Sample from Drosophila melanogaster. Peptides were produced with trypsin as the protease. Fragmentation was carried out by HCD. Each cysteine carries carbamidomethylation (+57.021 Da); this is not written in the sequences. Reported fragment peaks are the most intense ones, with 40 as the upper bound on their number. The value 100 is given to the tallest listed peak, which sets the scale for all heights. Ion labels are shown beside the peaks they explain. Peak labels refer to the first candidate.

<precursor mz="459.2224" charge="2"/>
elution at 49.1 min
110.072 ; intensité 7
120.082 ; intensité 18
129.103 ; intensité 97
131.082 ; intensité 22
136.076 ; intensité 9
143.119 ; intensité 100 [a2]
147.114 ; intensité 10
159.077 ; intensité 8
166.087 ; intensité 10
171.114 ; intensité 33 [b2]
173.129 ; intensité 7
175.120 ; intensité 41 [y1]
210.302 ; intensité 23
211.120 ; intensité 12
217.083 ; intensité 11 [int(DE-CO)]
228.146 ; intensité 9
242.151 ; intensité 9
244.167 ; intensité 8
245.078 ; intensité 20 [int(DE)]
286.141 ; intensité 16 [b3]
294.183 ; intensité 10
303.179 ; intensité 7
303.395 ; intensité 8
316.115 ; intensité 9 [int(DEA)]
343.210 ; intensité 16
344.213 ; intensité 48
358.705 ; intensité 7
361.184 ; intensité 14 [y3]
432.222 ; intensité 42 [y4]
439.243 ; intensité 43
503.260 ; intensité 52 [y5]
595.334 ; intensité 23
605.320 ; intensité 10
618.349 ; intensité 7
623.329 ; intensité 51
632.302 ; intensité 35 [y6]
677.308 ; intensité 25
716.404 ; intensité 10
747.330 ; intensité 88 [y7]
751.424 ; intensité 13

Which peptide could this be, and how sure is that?
GLDEAAADR (prob. 99%)

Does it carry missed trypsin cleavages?
There are none.

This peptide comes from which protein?
histidine--tRNA ligase (HisRS, Q8IQX8), residues 303 to 311.